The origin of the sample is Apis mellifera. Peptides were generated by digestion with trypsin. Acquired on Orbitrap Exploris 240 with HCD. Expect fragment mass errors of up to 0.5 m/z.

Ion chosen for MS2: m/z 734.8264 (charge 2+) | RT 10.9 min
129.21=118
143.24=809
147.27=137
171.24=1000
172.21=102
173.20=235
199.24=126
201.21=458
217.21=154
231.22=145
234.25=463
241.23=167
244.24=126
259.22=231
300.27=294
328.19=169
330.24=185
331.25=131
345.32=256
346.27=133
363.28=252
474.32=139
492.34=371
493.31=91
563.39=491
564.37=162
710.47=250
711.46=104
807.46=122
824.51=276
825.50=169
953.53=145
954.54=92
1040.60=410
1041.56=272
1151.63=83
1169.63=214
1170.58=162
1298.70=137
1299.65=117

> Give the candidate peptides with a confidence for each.
VAEESENFAEESK [99%]

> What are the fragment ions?
147.27 y1, 234.25 y2, 363.28 y3, 492.34 y4, 563.39 y5, 710.47 y6, 824.51 y7, 953.53 y8, 1040.60 y9, 1169.63 y10, 1298.70 y11, 171.24 b2, 300.27 b3, 129.21 y1-H2O, 217.21 y2-NH3, 345.32 y3-H2O, 474.32 y4-H2O, 807.46 y7-NH3, 1151.63 y10-H2O, 143.24 a2, 493.31 y4 isotope, 564.37 y5 isotope, 711.46 y6 isotope, 825.50 y7 isotope, 954.54 y8 isotope, 1041.56 y9 isotope, 1170.58 y10 isotope, 1299.65 y11 isotope

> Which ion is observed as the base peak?
Assignment for m/z 171.24: b2, i.e. the first 2 residues (VA), charge 1+.

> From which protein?
Myoneurin isoform X1 (552675, A0A7M7GKJ7), residues 184 to 196.

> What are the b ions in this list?
b2 and b3.